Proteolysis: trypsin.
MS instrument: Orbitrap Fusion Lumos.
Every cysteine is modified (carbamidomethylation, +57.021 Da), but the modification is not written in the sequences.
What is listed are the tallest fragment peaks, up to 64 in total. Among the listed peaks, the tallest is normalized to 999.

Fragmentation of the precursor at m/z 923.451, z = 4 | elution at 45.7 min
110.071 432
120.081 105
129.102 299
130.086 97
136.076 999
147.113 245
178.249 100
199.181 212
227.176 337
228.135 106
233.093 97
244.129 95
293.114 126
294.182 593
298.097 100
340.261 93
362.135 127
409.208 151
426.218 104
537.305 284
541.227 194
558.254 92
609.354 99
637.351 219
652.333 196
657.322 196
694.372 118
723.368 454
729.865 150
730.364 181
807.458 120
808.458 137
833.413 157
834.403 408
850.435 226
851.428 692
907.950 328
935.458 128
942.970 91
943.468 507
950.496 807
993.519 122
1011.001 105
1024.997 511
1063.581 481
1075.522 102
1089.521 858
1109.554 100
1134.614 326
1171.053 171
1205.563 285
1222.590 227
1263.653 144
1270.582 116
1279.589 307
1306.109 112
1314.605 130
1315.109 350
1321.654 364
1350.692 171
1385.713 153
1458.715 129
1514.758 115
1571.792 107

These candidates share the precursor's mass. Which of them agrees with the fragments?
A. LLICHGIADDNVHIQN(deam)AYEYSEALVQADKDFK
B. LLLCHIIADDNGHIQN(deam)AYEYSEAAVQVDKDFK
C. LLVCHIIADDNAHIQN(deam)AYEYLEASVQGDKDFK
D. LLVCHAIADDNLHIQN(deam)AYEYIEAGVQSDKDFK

The answer is LLICHGIADDNVHIQN(deam)AYEYSEALVQADKDFK, option A. b and y ions matched in the spectrum: 31 for A, 8 for B, 6 for C and 10 for D.

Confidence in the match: strong
Annotated peaks: imm. Y = 136.076, b19^2 = 1089.521, y8 = 950.496, y7 = 851.428, y2 = 294.182, b18^2 = 1024.997, b17^2 = 943.468, y9 = 1063.581, y6 = 723.368, imm. H = 110.071, y7-17 = 834.403, b12 = 1321.654, b23^2 M+1 = 1315.109, b2 = 227.176, b16^2 = 907.950, y10 = 1134.614, y1-18 = 129.102, b11-17 = 1205.563, y4 = 537.305, y1 = 147.113, b11 = 1222.590, b15^2 = 850.435, b5 = 637.351, a2 = 199.181, y5 = 652.333, b13^2 M+1 = 730.364, y12 = 1350.692, b20^2 = 1171.053, y7-18 = 833.413, y3 = 409.208, b13^2 = 729.865, y11 = 1263.653, b23^2 = 1314.605, b13 = 1458.715, int YE = 293.114, b9 = 993.519, b7 = 807.458, b6 = 694.372, b22-17^2 = 1270.582, b14 = 1571.792, int VQ = 228.135, imm. F = 120.081, y7^2 = 426.218, int CH = 298.097, a5 = 609.354, y1-17 = 130.086, int DK = 244.129, b3 = 340.261